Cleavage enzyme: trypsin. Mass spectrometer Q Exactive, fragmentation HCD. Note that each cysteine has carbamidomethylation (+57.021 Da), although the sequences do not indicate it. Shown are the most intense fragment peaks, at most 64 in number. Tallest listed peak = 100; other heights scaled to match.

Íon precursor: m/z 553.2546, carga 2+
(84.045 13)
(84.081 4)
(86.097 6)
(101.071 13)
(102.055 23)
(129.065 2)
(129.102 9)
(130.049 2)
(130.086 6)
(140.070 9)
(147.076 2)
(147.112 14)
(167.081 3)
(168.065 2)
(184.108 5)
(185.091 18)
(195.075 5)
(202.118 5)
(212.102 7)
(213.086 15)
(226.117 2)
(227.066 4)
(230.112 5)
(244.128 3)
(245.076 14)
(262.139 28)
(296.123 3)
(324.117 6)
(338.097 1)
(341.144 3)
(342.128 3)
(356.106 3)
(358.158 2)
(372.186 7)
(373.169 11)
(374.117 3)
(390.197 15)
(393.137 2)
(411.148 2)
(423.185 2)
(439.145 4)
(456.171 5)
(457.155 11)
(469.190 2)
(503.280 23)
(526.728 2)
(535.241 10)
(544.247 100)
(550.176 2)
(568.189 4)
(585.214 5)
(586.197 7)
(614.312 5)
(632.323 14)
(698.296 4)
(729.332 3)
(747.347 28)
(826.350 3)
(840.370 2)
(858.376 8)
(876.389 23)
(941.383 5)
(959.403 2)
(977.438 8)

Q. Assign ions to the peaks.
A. 147.112 (y1), 262.139 (y2), 390.197 (y3), 503.280 (y4), 632.323 (y5), 747.347 (y6), 876.389 (y7), 977.438 (y8), 230.112 (b2), 129.102 (y1-18), 130.086 (y1-17), 244.128 (y2-18), 372.186 (y3-18), 373.169 (y3-17), 614.312 (y5-18), 729.332 (y6-18), 858.376 (y7-18), 212.102 (b2-18), 213.086 (b2-17), 341.144 (b3-18), 342.128 (b3-17), 456.171 (b4-18), 457.155 (b4-17), 585.214 (b5-18), 586.197 (b5-17), 698.296 (b6-18), 826.350 (b7-18), 941.383 (b8-18), 101.071 (a1), 202.118 (a2), 544.247 (prec-18^2), 227.066 (internal ED-18), 245.076 (internal ED), 356.106 (internal EDE-18), 358.158 (internal DEL), 374.117 (internal EDE), 84.045 (imm. E-18), 84.081 (imm. K-17), 86.097 (imm. L/I), 102.055 (imm. E)

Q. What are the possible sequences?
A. QTEDELQDK (0.99)

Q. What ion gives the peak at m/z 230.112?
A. At m/z 230.112: b2, corresponding to the first 2 residues (QT), charge 1+.